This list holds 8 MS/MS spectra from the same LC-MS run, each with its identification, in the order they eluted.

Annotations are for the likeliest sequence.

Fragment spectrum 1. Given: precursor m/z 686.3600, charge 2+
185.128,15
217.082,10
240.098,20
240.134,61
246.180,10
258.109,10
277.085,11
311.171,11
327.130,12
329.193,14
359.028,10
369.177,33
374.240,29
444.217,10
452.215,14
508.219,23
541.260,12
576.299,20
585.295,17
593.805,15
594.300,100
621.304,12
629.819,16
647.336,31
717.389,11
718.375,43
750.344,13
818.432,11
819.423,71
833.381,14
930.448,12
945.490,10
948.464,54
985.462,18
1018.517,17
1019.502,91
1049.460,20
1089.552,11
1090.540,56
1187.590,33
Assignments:
* 246.180 = y2
* 374.240 = y4
* 576.299 = y6
* 647.336 = y7
* 718.375 = y8
* 819.423 = y9
* 948.464 = y10
* 1019.502 = y11
* 1090.540 = y12
* 1187.590 = y13
* 594.300 = y13 2+
* 629.819 = y14 2+
* 185.128 = b2
* 930.448 = y10-H2O
* 585.295 = y13-H2O 2+
* 621.304 = y14-NH3 2+
* 240.134 = internal APA
* 311.171 = internal APAA
* 369.177 = internal PAAE
* 541.260 = internal PAAETA
Top candidate: IAPAAETAASN(+0.98)GAVK, secure, 98%
Chemical formula: C58H98N16O22; Calculated monoisotopic mass: 1370.7042 Da; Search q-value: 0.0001; Measured neutral mass: 1370.705 Da

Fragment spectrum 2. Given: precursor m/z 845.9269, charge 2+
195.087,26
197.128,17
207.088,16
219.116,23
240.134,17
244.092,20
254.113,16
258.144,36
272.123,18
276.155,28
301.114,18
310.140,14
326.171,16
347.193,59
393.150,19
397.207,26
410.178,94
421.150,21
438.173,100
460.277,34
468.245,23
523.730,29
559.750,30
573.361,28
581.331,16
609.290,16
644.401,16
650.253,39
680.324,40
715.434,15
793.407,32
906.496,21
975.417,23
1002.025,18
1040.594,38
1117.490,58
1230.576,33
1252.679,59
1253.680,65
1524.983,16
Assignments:
* 276.155 = y2
* 347.193 = y3
* 460.277 = y4
* 573.361 = y5
* 644.401 = y6
* 715.434 = y7
* 1040.594 = y10
* 1252.679 = y12
* 244.092 = b2
* 301.114 = b3
* 438.173 = b4
* 650.253 = b6
* 975.417 = b9
* 523.730 = b10 2+
* 1117.490 = b11
* 1230.576 = b12
* 258.144 = y2-H2O
* 421.150 = b4-NH3
* 410.178 = a4
* 195.087 = internal GH
* 197.128 = internal PV
* 254.113 = internal EAA-H2O
* 272.123 = internal EAA
* 310.140 = internal PDP
* 326.171 = internal PVE
* 397.207 = internal PVEA
* 468.245 = internal PVEAA
* 581.331 = internal PVEAAL
* 609.290 = internal PDPVEA
* 1253.680 = y12 iso1
Top candidate: NEGHPDPVEAALLAEK via the M+1 peak, secure, 99%
Chemical formula: C73H116N20O26; Calculated monoisotopic mass: 1688.8370 Da; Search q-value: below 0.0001; Measured neutral mass: 1689.839 Da (M+1 peak)

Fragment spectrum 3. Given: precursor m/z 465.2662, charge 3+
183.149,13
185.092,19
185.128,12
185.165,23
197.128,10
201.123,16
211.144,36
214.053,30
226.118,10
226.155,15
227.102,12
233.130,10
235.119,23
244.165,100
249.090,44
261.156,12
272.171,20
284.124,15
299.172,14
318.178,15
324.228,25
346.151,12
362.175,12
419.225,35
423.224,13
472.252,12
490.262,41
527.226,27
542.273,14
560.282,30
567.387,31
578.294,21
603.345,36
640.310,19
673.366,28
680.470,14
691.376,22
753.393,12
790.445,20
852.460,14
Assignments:
* 261.156 = y2
* 318.178 = y3
* 419.225 = y4
* 490.262 = y5
* 603.345 = y6
* 235.119 = b2
* 578.294 = b5
* 691.376 = b6
* 790.445 = b7
* 472.252 = y5-H2O
* 346.151 = b3-H2O
* 560.282 = b5-H2O
* 673.366 = b6-H2O
Top candidate: HPEITIVLATGNK via the M+1 peak, secure, 99%
Chemical formula: C62H105N17O19; Calculated monoisotopic mass: 1391.7773 Da; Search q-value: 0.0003; Measured neutral mass: 1392.777 Da (M+1 peak)

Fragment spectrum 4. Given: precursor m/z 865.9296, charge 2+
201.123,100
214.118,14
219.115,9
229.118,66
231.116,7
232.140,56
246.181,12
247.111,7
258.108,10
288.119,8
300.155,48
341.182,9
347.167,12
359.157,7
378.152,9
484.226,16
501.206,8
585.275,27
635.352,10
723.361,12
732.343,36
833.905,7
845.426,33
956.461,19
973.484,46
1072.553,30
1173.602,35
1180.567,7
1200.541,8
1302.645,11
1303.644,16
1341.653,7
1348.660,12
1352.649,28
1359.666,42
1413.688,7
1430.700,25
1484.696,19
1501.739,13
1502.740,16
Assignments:
* 232.140 = y2
* 347.167 = y3
* 484.226 = y4
* 585.275 = y5
* 732.343 = y6
* 845.426 = y7
* 973.484 = y8
* 1072.553 = y9
* 1173.602 = y10
* 1302.645 = y11
* 1359.666 = y12
* 1430.700 = y13
* 1501.739 = y14
* 229.118 = b2
* 300.155 = b3
* 956.461 = y8-NH3
* 1341.653 = y12-H2O
* 1413.688 = y13-NH3
* 201.123 = a2
* 258.108 = internal AGE
* 288.119 = internal GET
* 359.157 = internal AGET
* 501.206 = internal FTHD
* 1303.644 = y11 iso1
* 1502.740 = y14 iso1
Top candidate: DIAAGETVQLFTHDGR via the M+1 peak, secure, 99%
Chemical formula: C74H116N22O26; Calculated monoisotopic mass: 1728.8431 Da; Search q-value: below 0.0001; Measured neutral mass: 1729.845 Da (M+1 peak)

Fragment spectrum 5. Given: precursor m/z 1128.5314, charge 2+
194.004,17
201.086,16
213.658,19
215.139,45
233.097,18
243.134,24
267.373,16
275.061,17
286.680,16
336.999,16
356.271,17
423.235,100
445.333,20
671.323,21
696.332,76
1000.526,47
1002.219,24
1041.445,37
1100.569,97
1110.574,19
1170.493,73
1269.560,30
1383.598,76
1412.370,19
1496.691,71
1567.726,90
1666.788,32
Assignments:
* 423.235 = y3
* 696.332 = y6
* 1041.445 = y9
* 1170.493 = y10
* 1269.560 = y11
* 1383.598 = y12
* 1496.691 = y13
* 1567.726 = y14
* 1666.788 = y15
* 243.134 = b2
* 215.139 = a2
* 233.097 = internal MT
Top candidate: EIMTNVALNVEETDSADTFR via the M+1 peak, secure, 98%
Chemical formula: C94H151N25O37S; Calculated monoisotopic mass: 2254.0423 Da; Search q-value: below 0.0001; Measured neutral mass: 2255.048 Da (M+1 peak)

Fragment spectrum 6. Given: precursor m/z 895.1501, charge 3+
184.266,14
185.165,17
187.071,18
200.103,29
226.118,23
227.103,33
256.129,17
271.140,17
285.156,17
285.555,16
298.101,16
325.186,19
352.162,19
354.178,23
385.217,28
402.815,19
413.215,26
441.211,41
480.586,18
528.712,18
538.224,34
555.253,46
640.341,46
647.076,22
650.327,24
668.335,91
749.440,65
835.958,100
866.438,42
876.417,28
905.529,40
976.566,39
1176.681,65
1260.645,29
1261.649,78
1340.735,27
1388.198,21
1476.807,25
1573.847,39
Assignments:
* 749.440 = y7
* 905.529 = y9
* 976.566 = y10
* 1176.681 = y12
* 1476.807 = y14
* 1573.847 = y15
* 835.958 = y16 2+
* 285.156 = b4
* 354.178 = b5-H2O
* 325.186 = internal AGVP
Top candidate: VGAGSVVLDDVPPHYTVAGVPAHIVGR via the M+1 peak, probable, 90%
Chemical formula: C121H192N34O35; Calculated monoisotopic mass: 2681.4289 Da; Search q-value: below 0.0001; Measured neutral mass: 2682.428 Da (M+1 peak)

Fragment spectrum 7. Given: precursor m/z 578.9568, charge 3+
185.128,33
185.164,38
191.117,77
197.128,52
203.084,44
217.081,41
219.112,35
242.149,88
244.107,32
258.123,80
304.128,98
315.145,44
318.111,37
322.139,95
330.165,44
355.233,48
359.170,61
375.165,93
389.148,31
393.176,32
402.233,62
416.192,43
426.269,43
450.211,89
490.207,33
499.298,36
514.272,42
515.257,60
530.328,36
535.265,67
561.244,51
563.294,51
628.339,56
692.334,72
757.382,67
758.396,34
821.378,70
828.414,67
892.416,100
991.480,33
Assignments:
* 450.211 = y3
* 563.294 = y4
* 692.334 = y5
* 821.378 = y6
* 892.416 = y7
* 991.480 = y8
* 242.149 = b3
* 355.233 = b4
* 426.269 = b5
* 499.298 = y4-CH4SO
* 628.339 = y5-CH4SO
* 757.382 = y6-CH4SO
* 828.414 = y7-CH4SO
* 318.111 = internal MAD
* 389.148 = internal AMAD
Top candidate: AAVIAMADVAEEIM(+15.99)QR via the M+1 peak, secure, 99%
Chemical formula: C72H124N20O25S2; Calculated monoisotopic mass: 1732.8488 Da; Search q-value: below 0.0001; Measured neutral mass: 1733.849 Da (M+1 peak)

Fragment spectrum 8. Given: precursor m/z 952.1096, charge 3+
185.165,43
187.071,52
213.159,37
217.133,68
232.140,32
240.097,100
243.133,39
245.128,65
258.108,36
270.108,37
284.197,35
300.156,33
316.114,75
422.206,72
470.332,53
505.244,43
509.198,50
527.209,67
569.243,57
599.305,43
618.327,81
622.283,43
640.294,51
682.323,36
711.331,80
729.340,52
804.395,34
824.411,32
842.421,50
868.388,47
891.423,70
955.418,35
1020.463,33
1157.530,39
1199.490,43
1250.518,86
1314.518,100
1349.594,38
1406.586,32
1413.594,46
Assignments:
* 422.206 = y4
* 569.243 = y5
* 682.323 = y6
* 868.388 = y8
* 955.418 = y9
* 1199.490 = y11
* 1314.518 = y12
* 1413.594 = y13
* 258.108 = b2
* 729.340 = b7
* 842.421 = b8
* 1157.530 = b11
* 505.244 = y5-CH4SO
* 618.327 = y6-CH4SO
* 804.395 = y8-CH4SO
* 891.423 = y9-CH4SO
* 1020.463 = y10-CH4SO
* 1250.518 = y12-CH4SO
* 1349.594 = y13-CH4SO
* 240.097 = b2-H2O
* 527.209 = b5-H2O
* 640.294 = b6-H2O
* 711.331 = b7-H2O
* 824.411 = b8-H2O
* 185.165 = internal LV-CO
* 187.071 = internal AD
* 213.159 = internal LV
* 243.133 = internal EL
* 284.197 = internal VAL
* 300.156 = internal IGE
* 316.114 = internal GEE
Top candidate: EQADTIAIGEEVALVDDESGELM(+15.99)GSMK via the M+1 peak, probable, 90%
Chemical formula: C117H193N29O49S2; Calculated monoisotopic mass: 2852.2943 Da; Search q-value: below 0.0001; Measured neutral mass: 2853.307 Da (M+1 peak)

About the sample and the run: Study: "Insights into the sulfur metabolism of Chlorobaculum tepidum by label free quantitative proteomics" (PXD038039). Sampled organism(s): Chlorobaculum tepidum TLS. The sample: material: whole cell lysate; time: 20 hours post incubation. enzyme=trypsin. Fragmentation was carried out by HCD.